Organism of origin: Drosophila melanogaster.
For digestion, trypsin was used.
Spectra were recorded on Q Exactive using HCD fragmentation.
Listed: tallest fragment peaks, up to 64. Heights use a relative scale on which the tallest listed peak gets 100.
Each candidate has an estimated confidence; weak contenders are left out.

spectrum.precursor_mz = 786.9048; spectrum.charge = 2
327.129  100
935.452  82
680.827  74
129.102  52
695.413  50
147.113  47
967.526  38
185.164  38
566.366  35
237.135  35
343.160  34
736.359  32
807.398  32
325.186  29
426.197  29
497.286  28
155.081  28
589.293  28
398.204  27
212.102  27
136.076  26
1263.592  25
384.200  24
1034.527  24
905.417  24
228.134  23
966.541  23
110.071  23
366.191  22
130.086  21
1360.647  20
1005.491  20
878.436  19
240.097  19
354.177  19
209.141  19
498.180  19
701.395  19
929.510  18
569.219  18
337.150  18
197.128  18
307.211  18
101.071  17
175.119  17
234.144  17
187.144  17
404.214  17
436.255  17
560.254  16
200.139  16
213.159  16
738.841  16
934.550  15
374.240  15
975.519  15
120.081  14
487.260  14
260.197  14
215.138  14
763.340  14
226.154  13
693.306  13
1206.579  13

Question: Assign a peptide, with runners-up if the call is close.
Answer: IVPGGDVGAAFGQAGEK
Match probability: 99%

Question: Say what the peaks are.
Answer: int. PGGD at 327.13 | y10 at 935.45 | y15++ at 680.83 | y1-H2O at 129.10 | y1 at 147.11 | a2 at 185.16 | int. DVGA at 343.16 | y7 at 736.36 | y8 at 807.40 | int. PGGDV at 426.20 | y6 at 589.29 | int. PGG at 212.10 | y14 at 1263.59 | y11 at 1034.53 | int. VGA at 228.13 | y1-NH3 at 130.09 | y15 at 1360.65 | y9 at 878.44 | immonium Q at 101.07 | y4 at 404.21 | b2 at 213.16 | immonium F at 120.08 | y13 at 1206.58

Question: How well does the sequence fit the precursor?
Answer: Referenced to the computed m/z of 786.9045, the error is +0.4 ppm.

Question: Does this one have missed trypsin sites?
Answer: No missed cleavages.